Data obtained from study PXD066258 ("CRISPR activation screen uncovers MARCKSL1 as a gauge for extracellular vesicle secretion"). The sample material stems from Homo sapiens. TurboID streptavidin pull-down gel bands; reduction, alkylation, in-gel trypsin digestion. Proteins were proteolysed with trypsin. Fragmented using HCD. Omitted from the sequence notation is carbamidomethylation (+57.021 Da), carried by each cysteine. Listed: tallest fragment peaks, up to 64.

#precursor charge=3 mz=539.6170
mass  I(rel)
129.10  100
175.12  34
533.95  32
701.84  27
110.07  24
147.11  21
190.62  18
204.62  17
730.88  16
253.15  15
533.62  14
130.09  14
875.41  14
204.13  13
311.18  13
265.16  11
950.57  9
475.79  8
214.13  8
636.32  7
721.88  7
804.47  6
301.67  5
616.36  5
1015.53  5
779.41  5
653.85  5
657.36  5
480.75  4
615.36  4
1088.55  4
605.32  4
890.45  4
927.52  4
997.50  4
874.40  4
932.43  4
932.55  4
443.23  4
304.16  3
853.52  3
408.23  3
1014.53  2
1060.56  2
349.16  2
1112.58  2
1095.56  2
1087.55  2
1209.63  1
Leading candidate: RGPPPPPTASEPTRR as its M+1 isotope, 0.35; else RGPPPPPTASEPTR(+0.98)R, 0.15; else anything else, 0.50
Either deamidation, or the instrument picked a heavier isotope.
Measured neutral mass: 1615.829 Da (M+1 peak)
Annotation for the leading candidate:
* 175.12 = y_1
* 204.62 = b_4^2+
* 214.13 = b_2
* 253.15 = b_5^2+
* 265.16 = y_4^2+
* 301.67 = b_6^2+
* 311.18 = b_3
* 408.23 = b_4
* 997.50 = y_9-NH3
* 1014.53 = y_9
* 1015.53 = y_9 13C
* 1087.55 = b_11
* 1088.55 = b_11 13C